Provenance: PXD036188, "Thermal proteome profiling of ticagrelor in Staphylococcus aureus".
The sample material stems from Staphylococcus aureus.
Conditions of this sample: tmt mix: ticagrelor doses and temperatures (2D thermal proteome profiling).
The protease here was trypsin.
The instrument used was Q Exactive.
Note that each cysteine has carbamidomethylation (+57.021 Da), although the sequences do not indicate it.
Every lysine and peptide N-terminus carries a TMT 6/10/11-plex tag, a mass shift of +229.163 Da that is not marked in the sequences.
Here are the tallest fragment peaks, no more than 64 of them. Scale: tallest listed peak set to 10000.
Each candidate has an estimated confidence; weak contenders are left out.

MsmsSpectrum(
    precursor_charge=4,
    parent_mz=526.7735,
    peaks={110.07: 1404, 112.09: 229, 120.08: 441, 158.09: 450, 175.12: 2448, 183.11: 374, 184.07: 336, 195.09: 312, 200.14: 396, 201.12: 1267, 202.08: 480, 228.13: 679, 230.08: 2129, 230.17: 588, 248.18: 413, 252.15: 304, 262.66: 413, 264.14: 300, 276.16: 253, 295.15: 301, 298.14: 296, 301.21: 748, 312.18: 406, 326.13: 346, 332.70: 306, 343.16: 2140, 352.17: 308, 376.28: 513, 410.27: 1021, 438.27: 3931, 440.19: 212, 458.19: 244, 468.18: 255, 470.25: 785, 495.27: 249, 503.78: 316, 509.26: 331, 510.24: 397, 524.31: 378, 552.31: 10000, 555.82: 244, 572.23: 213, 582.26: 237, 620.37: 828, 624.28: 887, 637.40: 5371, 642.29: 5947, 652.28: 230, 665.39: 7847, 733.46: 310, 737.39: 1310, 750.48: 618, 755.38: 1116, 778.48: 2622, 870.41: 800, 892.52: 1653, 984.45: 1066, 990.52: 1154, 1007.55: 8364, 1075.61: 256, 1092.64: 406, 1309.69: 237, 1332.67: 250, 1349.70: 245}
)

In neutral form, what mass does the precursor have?
Applying (m/z − 1.00728) × 4 yields 2103.065 Da.

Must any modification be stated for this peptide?
No, none.

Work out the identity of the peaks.
175.12: y_1
312.18: y_2
470.25: y_4
264.14: y_5++
642.29: y_6
755.38: y_7
870.41: y_8
984.45: y_9
301.21: b_1
438.27: b_2
552.31: b_3
665.39: b_4
778.48: b_5
892.52: b_6
1007.55: b_7
1349.70: b_10
158.09: y_1-NH3
295.15: y_2-NH3
352.17: y_3-NH3
509.26: y_5-H2O
510.24: y_5-NH3
624.28: y_6-H2O
990.52: b_7-NH3
495.27: b_7-H2O++
1332.67: b_10-NH3
410.27: a_2
524.31: a_3
637.40: a_4
750.48: a_5
195.09: GH internal
200.14: NI-CO internal
202.08: ND-CO internal
228.13: NI internal
230.08: ND internal
343.16: IND internal
458.19: DIND internal
110.07: imm(H)
112.09: imm(R-NH3)
230.17: cleaved tag

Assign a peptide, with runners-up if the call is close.
AHNIINDINDIDGTGHR - 99%

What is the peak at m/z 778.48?
m/z 778.48 is due to b_5, that is, the first 5 residues (AHNII), charge 1+.